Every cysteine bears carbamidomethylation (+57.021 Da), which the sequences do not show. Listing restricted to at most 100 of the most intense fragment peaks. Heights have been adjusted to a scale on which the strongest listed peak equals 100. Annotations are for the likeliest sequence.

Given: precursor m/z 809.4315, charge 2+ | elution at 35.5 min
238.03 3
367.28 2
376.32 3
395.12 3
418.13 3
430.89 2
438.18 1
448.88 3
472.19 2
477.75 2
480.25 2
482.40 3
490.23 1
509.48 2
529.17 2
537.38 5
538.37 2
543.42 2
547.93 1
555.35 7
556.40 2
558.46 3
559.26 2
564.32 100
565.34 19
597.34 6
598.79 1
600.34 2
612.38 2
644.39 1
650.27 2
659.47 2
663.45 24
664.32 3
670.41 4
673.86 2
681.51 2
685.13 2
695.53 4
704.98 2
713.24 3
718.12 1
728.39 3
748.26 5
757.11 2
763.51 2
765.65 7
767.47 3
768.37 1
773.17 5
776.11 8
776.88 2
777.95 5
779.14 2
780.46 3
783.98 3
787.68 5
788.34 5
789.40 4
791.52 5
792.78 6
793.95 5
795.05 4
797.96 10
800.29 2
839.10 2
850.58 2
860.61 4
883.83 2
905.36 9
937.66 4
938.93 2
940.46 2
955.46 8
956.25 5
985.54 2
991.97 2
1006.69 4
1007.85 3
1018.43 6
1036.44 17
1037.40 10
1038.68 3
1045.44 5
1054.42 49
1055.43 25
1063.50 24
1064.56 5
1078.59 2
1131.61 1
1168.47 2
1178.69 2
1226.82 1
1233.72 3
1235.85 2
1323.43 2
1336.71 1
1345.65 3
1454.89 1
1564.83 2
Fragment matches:
mz,ion
564.32,y4
663.45,y5 +V
905.36,y7 +EI
1063.50,y9 +GT
1233.72,y11 +GL
555.35,b6
713.24,b8 +GT
955.46,b10 +EI
1054.42,b11 +V
1045.44,y9-H2O
537.38,b6-H2O
1036.44,b11-H2O
538.37,b6-H2O iso1
556.40,b6 iso1
565.34,y4 iso1
664.32,y5 iso1
1037.40,b11-H2O iso1
1055.43,b11 iso1
1064.56,y9 iso1
Proposed peptide: GLVDGLGTEIVPYER (prob. 0.99)
Modifications: none
Chemical formula: C72H116N18O24
Precursor error: +4.6 ppm
Matched intensity: 58%
Cleavages seen: 5 of 14
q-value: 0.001
Measured neutral mass: 1616.848 Da
Residues whose order the peaks leave open: G1-D4, G5-L6, G7-T8, E9-I10, P12-R15

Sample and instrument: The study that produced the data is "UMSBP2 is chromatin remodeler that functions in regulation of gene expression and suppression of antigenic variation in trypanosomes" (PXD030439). The biological material was derived from Trypanosoma brucei. Recorded for this sample: material: cell lysate; treatment: affinity pull-down with TbUMSBP2 bait; extract: high-salt eluate, SDS-PAGE gel band, tryptic digest. Digest: trypsin. Instrument and fragmentation method: LTQ Orbitrap, CID. The fragment scans are low resolution (about ±0.5 m/z).